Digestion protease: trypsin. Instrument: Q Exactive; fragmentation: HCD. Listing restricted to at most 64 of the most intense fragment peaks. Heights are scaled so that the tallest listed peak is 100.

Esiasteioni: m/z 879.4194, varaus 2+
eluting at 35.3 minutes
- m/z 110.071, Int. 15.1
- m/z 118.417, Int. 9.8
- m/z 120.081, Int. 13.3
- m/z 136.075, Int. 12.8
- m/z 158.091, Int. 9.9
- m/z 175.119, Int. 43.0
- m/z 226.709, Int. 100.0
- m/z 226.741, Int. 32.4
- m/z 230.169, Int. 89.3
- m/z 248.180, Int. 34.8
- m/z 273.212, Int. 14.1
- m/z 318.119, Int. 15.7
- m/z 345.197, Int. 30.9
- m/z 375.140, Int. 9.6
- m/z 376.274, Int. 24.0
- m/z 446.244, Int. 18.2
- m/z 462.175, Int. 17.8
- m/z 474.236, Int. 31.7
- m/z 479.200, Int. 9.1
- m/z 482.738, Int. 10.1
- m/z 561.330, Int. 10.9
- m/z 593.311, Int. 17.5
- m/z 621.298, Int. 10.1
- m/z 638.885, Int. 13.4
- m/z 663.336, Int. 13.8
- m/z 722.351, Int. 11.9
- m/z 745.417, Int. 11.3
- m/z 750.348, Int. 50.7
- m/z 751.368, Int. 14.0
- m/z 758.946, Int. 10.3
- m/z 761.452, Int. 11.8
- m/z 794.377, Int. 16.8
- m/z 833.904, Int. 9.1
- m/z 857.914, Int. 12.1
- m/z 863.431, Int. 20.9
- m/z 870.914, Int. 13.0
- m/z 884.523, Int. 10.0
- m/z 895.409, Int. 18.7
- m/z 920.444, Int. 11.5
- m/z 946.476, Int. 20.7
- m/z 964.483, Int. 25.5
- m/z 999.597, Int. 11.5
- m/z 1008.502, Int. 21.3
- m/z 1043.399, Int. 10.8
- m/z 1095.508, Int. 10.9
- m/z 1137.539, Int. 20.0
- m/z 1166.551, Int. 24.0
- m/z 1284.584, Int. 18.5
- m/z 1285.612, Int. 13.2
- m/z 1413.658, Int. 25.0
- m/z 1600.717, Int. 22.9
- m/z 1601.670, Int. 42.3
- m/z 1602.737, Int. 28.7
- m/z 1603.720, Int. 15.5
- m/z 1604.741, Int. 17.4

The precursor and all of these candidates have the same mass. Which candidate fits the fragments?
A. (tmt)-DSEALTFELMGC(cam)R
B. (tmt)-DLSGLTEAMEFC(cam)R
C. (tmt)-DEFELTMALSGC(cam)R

C, i.e. (tmt)-DEFELTMALSGC(cam)R. How many b and y ions does each candidate match? 4 for A, 4 for B and 17 for C.

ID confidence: 0.99
Assigned peaks: [(120.081, "imm(F)"), (158.091, "y(1)-NH3+"), (175.119, "y(1)+"), (230.169, "whole tag"), (318.119, "y(2)-NH3+"), (345.197, "b(1)+"), (375.140, "y(3)-NH3+"), (446.244, "a(2)+"), (462.175, "y(4)-NH3+"), (474.236, "b(2)+"), (479.200, "y(4)+"), (593.311, "a(3)+"), (621.298, "b(3)+"), (663.336, "y(6)+"), (722.351, "a(4)+"), (750.348, "b(4)+"), (794.377, "y(7)+"), (863.431, "b(5)+"), (870.914, "parent-NH3++"), (895.409, "y(8)+"), (946.476, "b(6)-H2O+"), (964.483, "b(6)+"), (1008.502, "y(9)+"), (1095.508, "b(7)+"), (1137.539, "y(10)+"), (1166.551, "b(8)+"), (1284.584, "y(11)+"), (1413.658, "y(12)+")]